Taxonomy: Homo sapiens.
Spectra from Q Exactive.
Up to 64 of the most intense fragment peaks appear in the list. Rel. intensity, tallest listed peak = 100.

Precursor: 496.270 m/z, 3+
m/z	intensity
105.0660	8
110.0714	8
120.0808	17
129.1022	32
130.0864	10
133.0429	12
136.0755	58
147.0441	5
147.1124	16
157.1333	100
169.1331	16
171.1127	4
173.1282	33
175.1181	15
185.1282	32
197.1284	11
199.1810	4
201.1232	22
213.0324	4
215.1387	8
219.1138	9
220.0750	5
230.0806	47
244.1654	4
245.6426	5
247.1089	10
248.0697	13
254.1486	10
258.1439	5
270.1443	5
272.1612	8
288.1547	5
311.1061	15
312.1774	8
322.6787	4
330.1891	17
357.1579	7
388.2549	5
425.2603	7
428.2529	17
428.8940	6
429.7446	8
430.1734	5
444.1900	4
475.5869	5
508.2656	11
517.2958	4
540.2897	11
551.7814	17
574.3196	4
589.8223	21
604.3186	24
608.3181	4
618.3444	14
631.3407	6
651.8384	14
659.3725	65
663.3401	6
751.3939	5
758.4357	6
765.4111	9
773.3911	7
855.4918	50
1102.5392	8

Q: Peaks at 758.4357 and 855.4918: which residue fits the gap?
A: The interval measures 97.0561 and matches proline (P), residue mass 97.0528.

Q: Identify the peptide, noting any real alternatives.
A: ALSLSC[Carbamidomethyl]PVPHLHR, 99%

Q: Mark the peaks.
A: 175.1181 = y1 | 312.1774 = y2 | 425.2603 = y3 | 659.3725 = y5 | 330.1891 = y5^2 | 758.4357 = y6 | 855.4918 = y7 | 428.2529 = y7^2 | 508.2656 = y8^2 | 551.7814 = y9^2 | 608.3181 = y10^2 | 651.8384 = y11^2 | 185.1282 = b2 | 272.1612 = b3 | 254.1486 = b3-H2O | 157.1333 = a2 | 244.1654 = a3 | 169.1331 = int(PV-CO) | 173.1282 = int(LS-CO) | 197.1284 = int(PV) | 201.1232 = int(LS) | 220.0750 = int(SC[Carbamidomethyl]-CO) | 248.0697 = int(SC[Carbamidomethyl]) | 270.1443 = int(SLS-H2O) | 288.1547 = int(SLS) | 357.1579 = int(C[Carbamidomethyl]PV) | 444.1900 = int(SC[Carbamidomethyl]PV) | 110.0714 = imm H | 133.0429 = imm C(cam)

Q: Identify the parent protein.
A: Uncharacterized protein C5orf34 (C5orf34, Q96MH7), residues 299 to 311.